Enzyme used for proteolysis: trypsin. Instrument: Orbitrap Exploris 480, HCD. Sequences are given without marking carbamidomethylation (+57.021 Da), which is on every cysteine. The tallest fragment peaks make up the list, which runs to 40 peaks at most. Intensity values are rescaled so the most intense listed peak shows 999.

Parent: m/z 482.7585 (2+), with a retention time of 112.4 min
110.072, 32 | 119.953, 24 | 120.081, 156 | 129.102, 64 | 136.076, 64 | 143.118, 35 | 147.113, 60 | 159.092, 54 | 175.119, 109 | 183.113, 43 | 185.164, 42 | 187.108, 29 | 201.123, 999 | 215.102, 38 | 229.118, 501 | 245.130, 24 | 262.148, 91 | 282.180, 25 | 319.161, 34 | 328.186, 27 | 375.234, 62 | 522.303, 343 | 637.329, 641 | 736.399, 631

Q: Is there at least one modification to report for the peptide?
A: The answer is no.

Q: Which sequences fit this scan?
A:
- DLVDFLSR (0.99)

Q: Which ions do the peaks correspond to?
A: [(175.119, "y_1"), (262.148, "y_2"), (375.234, "y_3"), (522.303, "y_4"), (637.329, "y_5"), (736.399, "y_6"), (229.118, "b_2"), (328.186, "b_3"), (201.123, "a_2"), (187.108, "int. VD-CO"), (215.102, "int. VD"), (120.081, "immonium F")]

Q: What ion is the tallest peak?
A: m/z 201.123 is due to a_2, that is, the first 2 residues (DL), charge 1+, minus CO.

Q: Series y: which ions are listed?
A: y1, y2, y3, y4, y5 and y6.

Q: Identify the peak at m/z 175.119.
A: Ion: y_1. m/z: 175.119. Corresponds to the last residue (R), charge 1+.